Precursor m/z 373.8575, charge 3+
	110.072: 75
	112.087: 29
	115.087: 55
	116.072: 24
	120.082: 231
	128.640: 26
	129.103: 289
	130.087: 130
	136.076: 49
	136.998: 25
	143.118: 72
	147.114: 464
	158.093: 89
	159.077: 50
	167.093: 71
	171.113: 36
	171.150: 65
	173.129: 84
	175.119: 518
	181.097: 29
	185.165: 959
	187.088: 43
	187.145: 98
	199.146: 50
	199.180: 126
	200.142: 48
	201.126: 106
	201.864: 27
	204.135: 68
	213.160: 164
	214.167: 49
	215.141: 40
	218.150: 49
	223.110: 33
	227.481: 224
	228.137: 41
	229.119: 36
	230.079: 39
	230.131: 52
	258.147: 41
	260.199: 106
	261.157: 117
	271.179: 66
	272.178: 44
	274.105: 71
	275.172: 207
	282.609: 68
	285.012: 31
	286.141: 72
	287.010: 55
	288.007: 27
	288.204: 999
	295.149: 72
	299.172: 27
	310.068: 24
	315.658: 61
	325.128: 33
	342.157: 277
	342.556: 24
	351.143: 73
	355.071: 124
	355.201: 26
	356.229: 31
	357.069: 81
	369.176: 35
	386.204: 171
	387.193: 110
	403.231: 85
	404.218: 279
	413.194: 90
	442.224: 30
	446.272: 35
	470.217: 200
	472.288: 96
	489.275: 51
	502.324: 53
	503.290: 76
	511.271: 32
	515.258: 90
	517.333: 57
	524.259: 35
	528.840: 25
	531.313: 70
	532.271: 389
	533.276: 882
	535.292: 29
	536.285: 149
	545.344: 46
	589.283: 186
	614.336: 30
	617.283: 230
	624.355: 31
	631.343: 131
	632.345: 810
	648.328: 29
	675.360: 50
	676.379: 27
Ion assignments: 147.11 (y1+) | 218.15 (y2+) | 275.17 (y3+) | 404.22 (y4+) | 342.16 (b2+) | 413.19 (b3+) | 470.22 (b4+) | 617.28 (b5+) | 129.10 (y1-H2O+) | 130.09 (y1-NH3+) | 200.14 (y2-H2O+) | 201.13 (y2-NH3+) | 258.15 (y3-NH3+) | 386.20 (y4-H2O+) | 387.19 (y4-NH3+) | 632.35 (y6-H2O+) | 442.22 (a4+) | 286.14 (int VEG) | 110.07 (imm(H)) | 120.08 (imm(F))
Suggested sequence: [Carbamidomethyl]-FHAGFVEGAK 0.45; alternatively FH[Carbamidomethyl]AGFVEGAK 0.25; alternatively another sequence or form 0.30
Neutral mass: 1118.551 Da

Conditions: Protease: trypsin. Spectra were acquired by HCD fragmentation; the instrument was Q Exactive HF.